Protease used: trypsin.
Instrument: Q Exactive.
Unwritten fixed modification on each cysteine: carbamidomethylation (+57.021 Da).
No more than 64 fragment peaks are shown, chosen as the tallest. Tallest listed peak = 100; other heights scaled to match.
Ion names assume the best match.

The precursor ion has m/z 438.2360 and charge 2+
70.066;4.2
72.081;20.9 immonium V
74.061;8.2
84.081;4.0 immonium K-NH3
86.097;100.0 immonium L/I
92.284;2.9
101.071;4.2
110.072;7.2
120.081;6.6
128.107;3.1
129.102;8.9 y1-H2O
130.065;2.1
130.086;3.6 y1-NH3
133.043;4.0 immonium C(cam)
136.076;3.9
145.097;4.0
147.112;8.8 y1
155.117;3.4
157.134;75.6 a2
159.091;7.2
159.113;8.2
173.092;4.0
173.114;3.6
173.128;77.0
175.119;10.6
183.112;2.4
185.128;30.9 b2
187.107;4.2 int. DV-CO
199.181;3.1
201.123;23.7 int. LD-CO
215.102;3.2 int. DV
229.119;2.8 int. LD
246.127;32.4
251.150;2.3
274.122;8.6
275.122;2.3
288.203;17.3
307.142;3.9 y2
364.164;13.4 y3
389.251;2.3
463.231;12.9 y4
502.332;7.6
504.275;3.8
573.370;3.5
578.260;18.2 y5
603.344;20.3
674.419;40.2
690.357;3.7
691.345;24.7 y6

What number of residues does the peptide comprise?
It contains 8 residues.

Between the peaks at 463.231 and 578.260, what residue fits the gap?
Between the peaks lies a gap of 115.029, matching aspartate (D), for which the residue mass is 115.027.

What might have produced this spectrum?
ALLDVGCK
Probability: 0.99

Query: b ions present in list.
b2.

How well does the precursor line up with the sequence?
The m/z should be 438.2364 in theory, so the error is -0.9 ppm.

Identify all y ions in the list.
y1, y2, y3, y4, y5 and y6.

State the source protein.
RL5, ribosomal protein 5, 60S large ribosomal subunit (RL5, B5YLN7, Thalassiosira pseudonana), residues 153 to 160.